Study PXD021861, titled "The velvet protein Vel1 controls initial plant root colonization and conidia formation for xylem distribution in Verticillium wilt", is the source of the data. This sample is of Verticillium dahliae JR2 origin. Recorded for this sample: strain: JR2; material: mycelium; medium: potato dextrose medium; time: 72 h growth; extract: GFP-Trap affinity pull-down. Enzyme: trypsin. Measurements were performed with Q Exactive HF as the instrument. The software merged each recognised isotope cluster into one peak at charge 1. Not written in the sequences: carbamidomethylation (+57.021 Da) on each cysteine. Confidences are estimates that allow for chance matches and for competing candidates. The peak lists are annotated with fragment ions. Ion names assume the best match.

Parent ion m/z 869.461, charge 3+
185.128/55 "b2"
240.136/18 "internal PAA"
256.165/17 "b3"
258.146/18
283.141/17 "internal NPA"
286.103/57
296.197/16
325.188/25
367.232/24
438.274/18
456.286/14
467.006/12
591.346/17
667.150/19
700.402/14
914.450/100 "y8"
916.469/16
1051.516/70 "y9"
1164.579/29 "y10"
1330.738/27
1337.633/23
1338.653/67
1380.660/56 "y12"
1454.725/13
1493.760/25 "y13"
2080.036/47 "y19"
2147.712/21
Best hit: LAAASLPAATFVLTDLHPNPASWSR
Confidence: strong
Modified residues: none | Elemental formula: C119H184N32O34 | Monoisotopic mass: 2605.3653 Da | Share of listed intensity explained: 52% | Stretches of unproven order: L1-A2, A4-L6, P7-V12, T14-D15, P18-R25